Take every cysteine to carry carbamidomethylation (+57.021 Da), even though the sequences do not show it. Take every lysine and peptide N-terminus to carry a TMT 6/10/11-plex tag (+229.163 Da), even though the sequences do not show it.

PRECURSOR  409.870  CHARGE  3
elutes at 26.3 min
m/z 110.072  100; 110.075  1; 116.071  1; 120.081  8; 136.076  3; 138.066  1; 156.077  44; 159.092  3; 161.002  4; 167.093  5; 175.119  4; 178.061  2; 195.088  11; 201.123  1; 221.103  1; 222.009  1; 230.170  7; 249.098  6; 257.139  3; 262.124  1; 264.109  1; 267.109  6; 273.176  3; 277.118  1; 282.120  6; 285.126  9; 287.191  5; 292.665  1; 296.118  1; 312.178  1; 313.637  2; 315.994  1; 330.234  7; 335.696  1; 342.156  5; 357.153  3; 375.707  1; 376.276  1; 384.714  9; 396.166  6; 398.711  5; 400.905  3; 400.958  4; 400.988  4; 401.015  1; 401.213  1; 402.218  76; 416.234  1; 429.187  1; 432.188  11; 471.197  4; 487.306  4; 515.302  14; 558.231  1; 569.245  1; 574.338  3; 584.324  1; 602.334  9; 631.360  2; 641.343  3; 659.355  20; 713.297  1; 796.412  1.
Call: GDLSGHFEH - 0.99
Theoretical neutral mass: 1226.5883 Da | Explained intensity: 82% | Cleavages seen: 7 of 8 | Neutral mass: 1226.588 Da | Cleavage: one end was not made by the enzyme | Order taken from the database: F7-E8
Fragment matches:
110.072: imm(H)
120.081: imm(F)
138.066: y1-H2O
156.077: y1
167.093: int GH-CO
195.088: int GH
201.123: int LS
230.170: cleaved tag
264.109: int SGH-H2O
267.109: y2-H2O
277.118: int FE
282.120: int SGH
285.126: y4²⁺
287.191: b1
313.637: y5²⁺
342.156: int GHF
357.153: y6²⁺
398.711: b6²⁺
402.218: b2
429.187: int SGHF
432.188: y3
471.197: int GHFE
487.306: a3
515.302: b3
569.245: y4
574.338: a4
584.324: b4-H2O
602.334: b4
631.360: a5
641.343: b5-H2O
659.355: b5
713.297: y6
796.412: b6

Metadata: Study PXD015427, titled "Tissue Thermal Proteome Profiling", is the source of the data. In terms of species, the sample is from Rattus norvegicus. Enzyme: trypsin. Measured on Q Exactive (HCD).